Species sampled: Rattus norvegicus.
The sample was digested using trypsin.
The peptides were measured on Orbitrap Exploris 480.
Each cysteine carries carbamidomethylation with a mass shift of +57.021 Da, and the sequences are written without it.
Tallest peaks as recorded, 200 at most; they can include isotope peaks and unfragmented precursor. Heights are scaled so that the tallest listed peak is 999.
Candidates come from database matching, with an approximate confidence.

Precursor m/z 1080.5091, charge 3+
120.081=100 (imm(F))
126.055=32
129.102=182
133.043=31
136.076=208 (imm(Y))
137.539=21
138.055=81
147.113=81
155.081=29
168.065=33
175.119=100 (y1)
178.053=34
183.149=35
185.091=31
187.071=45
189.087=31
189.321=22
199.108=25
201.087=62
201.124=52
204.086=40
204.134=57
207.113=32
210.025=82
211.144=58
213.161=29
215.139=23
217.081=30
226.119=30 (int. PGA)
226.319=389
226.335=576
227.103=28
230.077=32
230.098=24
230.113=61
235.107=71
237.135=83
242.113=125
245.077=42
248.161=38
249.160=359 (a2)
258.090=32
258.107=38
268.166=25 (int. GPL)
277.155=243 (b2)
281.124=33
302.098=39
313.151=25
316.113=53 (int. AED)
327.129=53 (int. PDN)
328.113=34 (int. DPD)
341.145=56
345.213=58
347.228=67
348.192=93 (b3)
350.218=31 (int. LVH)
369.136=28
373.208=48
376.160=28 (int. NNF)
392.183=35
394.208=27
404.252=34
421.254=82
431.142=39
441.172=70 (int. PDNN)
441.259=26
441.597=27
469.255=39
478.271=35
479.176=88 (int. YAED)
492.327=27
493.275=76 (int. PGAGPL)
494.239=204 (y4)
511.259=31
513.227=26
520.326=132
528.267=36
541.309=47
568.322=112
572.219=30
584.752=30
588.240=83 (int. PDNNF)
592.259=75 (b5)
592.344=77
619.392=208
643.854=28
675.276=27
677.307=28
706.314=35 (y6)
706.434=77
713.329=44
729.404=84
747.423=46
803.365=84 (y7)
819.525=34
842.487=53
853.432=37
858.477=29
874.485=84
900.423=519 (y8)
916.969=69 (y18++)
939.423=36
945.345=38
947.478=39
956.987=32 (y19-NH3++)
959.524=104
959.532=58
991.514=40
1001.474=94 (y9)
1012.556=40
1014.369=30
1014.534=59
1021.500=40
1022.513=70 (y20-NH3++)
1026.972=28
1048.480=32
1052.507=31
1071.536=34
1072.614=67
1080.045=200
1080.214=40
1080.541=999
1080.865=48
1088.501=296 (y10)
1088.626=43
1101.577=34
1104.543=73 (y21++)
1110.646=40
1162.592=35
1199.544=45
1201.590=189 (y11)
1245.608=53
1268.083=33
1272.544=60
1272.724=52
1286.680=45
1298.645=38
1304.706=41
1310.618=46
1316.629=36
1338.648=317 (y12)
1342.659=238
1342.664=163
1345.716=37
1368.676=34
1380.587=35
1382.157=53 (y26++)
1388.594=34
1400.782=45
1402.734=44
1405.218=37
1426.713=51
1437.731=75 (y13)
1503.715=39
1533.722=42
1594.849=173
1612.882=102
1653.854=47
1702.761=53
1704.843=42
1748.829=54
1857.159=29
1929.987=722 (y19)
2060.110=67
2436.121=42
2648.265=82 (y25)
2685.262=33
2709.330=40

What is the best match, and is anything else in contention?
IYAEDPDNNFMPGAGPLVHLSTPPPDMSTR
Match probability: 99%
Alternatives: none close